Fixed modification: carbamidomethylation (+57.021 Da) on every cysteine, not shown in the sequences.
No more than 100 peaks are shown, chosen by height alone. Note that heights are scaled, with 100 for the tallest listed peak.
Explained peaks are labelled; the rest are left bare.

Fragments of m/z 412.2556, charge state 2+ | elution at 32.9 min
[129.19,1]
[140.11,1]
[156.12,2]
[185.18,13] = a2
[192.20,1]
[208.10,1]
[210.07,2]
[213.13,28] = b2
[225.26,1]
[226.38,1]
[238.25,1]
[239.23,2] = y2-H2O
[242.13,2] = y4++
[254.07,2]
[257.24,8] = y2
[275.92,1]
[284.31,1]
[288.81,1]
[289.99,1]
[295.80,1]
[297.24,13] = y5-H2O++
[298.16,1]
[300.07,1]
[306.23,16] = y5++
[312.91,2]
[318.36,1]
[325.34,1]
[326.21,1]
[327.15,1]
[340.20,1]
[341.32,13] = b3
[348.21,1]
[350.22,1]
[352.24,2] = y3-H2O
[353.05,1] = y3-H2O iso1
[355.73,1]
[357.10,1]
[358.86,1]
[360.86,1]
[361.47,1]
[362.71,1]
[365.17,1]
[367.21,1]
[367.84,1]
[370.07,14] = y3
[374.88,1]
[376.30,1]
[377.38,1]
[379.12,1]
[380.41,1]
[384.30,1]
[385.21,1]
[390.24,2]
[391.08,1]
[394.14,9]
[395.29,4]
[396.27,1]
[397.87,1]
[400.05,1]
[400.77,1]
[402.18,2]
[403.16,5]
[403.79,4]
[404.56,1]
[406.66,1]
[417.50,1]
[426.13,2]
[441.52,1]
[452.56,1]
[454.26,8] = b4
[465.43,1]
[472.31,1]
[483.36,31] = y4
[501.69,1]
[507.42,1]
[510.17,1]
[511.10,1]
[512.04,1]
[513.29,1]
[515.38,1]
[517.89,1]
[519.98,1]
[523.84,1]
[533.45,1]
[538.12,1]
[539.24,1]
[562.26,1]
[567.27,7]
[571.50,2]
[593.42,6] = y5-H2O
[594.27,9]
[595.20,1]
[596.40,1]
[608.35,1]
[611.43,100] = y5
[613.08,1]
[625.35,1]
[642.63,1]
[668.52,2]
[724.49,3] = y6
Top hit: VLQILTH
Estimated confidence: confident, 99%
Mass error: +0.4 ppm
Bonds covered: 5 of 6
Termini: one end was not made by the enzyme
Order not fixed by the main ion series: T6-H7

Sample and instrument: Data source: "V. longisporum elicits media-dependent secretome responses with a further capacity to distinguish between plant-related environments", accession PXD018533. The biological source of the sample is Verticillium longisporum. Sample conditions: strain: Vl43; material: culture supernatant (exoproteome); medium: simulated xylem medium; time: 4 days in test medium after 4 days pre-culture. Proteolysis: trypsin. Note that the data were acquired on LTQ Orbitrap Velos with CID fragmentation. Low-resolution MS/MS; allow 0.5 m/z on fragment masses.